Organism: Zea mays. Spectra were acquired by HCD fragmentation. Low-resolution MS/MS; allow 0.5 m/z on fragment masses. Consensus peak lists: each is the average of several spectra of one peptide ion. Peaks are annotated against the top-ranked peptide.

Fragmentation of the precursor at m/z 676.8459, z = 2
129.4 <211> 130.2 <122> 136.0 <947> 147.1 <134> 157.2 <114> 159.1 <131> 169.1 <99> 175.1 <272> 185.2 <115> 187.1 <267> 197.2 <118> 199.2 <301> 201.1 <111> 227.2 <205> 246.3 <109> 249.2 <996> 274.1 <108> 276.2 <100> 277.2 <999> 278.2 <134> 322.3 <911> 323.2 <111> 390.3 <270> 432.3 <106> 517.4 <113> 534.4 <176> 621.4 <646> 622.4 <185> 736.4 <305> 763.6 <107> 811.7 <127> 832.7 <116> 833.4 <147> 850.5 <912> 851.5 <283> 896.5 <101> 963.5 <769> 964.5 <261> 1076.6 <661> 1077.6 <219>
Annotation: 175.1 (y1) | 322.3 (y2) | 534.4 (y4) | 621.4 (y5) | 736.4 (y6) | 850.5 (y7) | 963.5 (y8) | 1076.6 (y9) | 277.2 (b2) | 390.3 (b3) | 157.2 (y1-H2O) | 517.4 (y4-NH3) | 833.4 (y7-NH3) | 249.2 (a2) | 622.4 (y5 iso1) | 851.5 (y7 iso1) | 964.5 (y8 iso1) | 1077.6 (y9 iso1)
Proposed peptide: YLLLNDSPDFR - 99%
Calculated mass: 1351.6772 Da
Matched intensity: 68%
Bond coverage: 8 of 10